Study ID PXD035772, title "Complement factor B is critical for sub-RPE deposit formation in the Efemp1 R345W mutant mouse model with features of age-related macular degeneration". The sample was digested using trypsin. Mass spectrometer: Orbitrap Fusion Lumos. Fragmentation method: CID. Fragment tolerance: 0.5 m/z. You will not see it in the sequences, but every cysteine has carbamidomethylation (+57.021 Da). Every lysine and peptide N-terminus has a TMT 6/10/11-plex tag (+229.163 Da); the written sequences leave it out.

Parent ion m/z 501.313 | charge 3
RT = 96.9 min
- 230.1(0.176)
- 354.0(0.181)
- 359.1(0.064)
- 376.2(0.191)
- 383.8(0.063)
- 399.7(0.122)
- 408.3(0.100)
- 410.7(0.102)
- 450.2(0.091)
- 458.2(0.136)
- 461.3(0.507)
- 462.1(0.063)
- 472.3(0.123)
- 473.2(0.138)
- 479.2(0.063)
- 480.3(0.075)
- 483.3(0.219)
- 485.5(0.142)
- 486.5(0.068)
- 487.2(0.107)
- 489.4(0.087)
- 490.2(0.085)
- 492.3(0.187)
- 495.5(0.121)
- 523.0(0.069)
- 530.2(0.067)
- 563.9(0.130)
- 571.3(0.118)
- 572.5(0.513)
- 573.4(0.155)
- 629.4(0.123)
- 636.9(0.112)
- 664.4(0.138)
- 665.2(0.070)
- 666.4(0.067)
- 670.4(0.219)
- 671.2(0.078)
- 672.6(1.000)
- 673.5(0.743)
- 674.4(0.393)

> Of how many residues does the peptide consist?
8 residues in total.

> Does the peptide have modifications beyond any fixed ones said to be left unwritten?
No, there is none to report.

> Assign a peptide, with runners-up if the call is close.
EVIVWNRK, 98%

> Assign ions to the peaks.
572.5 is y7^2, 670.4 is b4, 376.2 is y1, 458.2 is b2, 629.4 is y3-NH3, 495.5 is precursor-H2O^3, 571.3 is b3, 671.2 is b4 iso1, 523.0 is y6^2, 359.1 is b1

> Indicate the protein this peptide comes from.
Golgi-resident adenosine 3',5'-bisphosphate 3'-phosphatase (Bpnt2, Q80V26), residues 140 to 147.

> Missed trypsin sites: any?
1 in total, after R7.

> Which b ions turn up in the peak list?
b1, b2, b3 and b4.